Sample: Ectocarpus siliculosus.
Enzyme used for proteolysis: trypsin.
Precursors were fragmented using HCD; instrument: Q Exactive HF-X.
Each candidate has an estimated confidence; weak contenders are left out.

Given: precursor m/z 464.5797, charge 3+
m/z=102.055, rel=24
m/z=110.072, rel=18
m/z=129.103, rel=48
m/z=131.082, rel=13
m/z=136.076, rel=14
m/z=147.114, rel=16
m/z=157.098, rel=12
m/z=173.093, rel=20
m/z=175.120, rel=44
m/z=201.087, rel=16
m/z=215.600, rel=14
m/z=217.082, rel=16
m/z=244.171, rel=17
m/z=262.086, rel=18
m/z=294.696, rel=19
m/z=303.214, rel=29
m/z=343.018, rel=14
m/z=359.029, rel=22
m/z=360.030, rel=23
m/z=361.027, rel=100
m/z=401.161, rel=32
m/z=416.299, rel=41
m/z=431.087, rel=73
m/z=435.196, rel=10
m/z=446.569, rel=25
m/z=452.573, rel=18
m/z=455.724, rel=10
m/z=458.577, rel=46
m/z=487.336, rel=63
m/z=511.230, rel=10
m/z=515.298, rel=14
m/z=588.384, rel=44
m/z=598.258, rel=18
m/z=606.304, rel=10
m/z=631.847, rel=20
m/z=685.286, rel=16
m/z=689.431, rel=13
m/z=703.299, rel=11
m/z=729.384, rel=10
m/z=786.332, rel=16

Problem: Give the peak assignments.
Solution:
  102.06 a1
  173.09 internal TA
  175.12 y1
  217.08 internal ES
  244.17 y4^2+
  294.70 y5^2+
  303.21 y2
  416.30 y3
  458.58 precursor-H2O^3+
  487.34 y4
  511.23 b5-H2O
  588.38 y5
  598.26 b6-H2O
  631.85 y12^2+
  685.29 b7-H2O
  689.43 y6
  703.30 b7
  786.33 b8-H2O

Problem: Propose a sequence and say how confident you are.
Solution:
1. EGGRESSTTAIKR: 99%